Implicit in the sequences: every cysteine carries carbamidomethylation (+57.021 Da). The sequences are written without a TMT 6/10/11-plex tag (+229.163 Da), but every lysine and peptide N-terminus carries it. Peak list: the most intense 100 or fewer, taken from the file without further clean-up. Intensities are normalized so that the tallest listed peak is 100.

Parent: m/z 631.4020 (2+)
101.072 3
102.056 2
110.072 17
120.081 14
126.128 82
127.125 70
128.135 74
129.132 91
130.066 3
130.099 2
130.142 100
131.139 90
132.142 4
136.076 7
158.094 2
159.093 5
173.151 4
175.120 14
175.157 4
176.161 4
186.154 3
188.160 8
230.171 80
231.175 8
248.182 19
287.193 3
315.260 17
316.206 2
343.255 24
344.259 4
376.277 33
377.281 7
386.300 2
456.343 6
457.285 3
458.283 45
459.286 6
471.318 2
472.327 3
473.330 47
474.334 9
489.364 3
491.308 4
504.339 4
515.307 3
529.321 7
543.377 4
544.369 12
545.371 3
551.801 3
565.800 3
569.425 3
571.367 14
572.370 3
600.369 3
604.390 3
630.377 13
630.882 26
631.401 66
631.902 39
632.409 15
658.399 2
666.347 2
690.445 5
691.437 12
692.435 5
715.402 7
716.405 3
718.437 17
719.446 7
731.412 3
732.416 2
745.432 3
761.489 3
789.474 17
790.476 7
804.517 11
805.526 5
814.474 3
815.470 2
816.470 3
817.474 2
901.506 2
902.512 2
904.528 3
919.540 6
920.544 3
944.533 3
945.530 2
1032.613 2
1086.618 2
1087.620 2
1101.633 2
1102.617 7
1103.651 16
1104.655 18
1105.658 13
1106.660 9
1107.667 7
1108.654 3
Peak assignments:
  376.277 y1
  473.330 y2
  544.369 y3
  691.437 y4
  804.517 y5
  919.540 y6
  343.255 b1
  458.283 b2
  571.367 b3
  718.437 b4
  789.474 b5
  315.260 a1
  543.377 a3
  690.445 a4
  631.401 prec^2
  120.081 F immonium
  230.171 whole tag
  126.128 tag reporter
  127.125 tag reporter
  128.135 tag reporter
  129.132 tag reporter
  130.142 tag reporter
  131.139 tag reporter
  132.142 tag reporter 13C
  231.175 whole tag 13C
  344.259 b1 13C
  377.281 y1 13C
  459.286 b2 13C
  474.334 y2 13C
  545.371 y3 13C
  572.370 b3 13C
  631.902 prec^2 13C
  632.409 prec^2 13C2
  692.435 y4 13C
  719.446 b4 13C
  790.476 b5 13C
  805.526 y5 13C
  920.544 y6 13C
Candidates, best first:
* LDIFAPK, probability 95%
Molecular formula: C55[13C]8H102N10[15N]2O14; Error: +3.7 ppm; Intensity explained: 76%; Cleavages seen: 6 of 6; Taxon: Homo sapiens; Observed mass: 1260.789 Da; Stretches of unproven order: none

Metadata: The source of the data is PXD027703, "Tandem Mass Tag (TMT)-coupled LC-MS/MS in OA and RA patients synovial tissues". Origin (species): Homo sapiens. Conditions of this sample: run type: fraction series; material: synovial tissue; mixed groups: rheumatoid arthritis pools and osteoarthritis pools; extract: high pH reversed-phase peptide fraction. Proteins were subjected to digestion with trypsin. Fragmentation was carried out by HCD, with Q Exactive as the instrument.